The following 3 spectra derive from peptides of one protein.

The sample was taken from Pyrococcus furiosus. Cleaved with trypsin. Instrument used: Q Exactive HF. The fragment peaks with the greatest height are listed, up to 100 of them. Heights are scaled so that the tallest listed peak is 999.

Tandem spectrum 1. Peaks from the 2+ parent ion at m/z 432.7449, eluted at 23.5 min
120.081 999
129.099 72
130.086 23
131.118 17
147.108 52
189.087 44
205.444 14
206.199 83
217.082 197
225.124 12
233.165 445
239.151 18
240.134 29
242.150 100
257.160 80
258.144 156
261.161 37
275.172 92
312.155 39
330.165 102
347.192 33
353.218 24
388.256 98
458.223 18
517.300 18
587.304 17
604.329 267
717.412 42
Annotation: y(2)+ +QK 275.172, y(3)+ +L 388.256, y(4)+ +E 517.300, y(5)+ +S 604.329, y(6)+ +I 717.412, b(2)+ +FI 261.161, y(1)-NH3+ 130.086, y(2)-H2O+ 257.160, y(2)-NH3+ 258.144, y(5)-NH3+ 587.304, a(2)+ 233.165, internal SE-CO 189.087, internal SE 217.082, internal LQ 242.150, internal ISE-H2O 312.155, internal ISE 330.165, internal SELQ 458.223, Imm-F 120.081
ID: FISELQK
Confidence: very strong

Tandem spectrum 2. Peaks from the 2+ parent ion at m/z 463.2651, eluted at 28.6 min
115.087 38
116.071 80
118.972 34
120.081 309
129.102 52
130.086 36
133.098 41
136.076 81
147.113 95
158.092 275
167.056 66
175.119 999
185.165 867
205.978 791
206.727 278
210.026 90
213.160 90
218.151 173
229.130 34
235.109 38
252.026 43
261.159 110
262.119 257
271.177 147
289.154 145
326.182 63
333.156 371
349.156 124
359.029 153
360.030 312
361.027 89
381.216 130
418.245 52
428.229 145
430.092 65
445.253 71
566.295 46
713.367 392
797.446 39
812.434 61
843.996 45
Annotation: y(1)+ +K 147.113, y(2)+ +A 218.151, y(3)+ +Y 381.216, y(5)+ +NA 566.295, y(6)+ +F 713.367, y(7)+ +V 812.434, b(2)+ +LV 213.160, y(1)-H2O+ 129.102, y(1)-NH3+ 130.086, a(2)+ 185.165, internal FNA 333.156, Imm-F 120.081, Imm-Y 136.076
ID: LVFNAYAK
Confidence: strong

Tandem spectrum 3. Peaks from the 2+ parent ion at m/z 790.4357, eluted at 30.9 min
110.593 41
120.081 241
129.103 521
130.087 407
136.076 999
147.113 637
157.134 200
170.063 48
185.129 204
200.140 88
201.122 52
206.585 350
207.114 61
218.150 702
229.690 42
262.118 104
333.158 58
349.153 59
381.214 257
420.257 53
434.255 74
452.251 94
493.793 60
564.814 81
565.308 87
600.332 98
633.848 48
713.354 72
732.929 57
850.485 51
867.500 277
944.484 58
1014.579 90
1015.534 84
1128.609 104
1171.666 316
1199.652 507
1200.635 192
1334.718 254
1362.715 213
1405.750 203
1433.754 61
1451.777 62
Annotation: y(1)+ +K 147.113, y(2)+ +A 218.150, y(3)+ +Y 381.214, y(4)+ +A 452.251, y(6)+ +FN 713.354, y(11)++ 633.848, b(2)+ +LA 185.129, b(8)+ 867.500, b(8)++ 434.255, b(9)+ +F 1014.579, b(10)+ +N 1128.609, b(10)++ 564.814, b(11)+ +A 1199.652, b(11)++ 600.332, b(12)+ +Y 1362.715, b(13)+ +A 1433.754, y(1)-H2O+ 129.103, y(1)-NH3+ 130.087, y(2)-H2O+ 200.140, y(2)-NH3+ 201.122, b(8)-NH3+ 850.485, a(2)+ 157.134, a(11)+ 1171.666, a(12)+ 1334.718, a(13)+ 1405.750, internal FN 262.118, internal FNA 333.158, internal NAY 349.153, Imm-F 120.081, Imm-Y 136.076
ID: LAEGQRLVFNAYAK
Confidence: very strong

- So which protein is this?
  DNA-directed RNA polymerase subunit Rpo3 (rpo3, Q8U0E4).

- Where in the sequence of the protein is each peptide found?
  LAEGQRLVFNAYAK (125-138), LVFNAYAK (131-138), FISELQK (252-258).

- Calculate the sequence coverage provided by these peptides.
  Covered: 21 of 261 residues = 8%.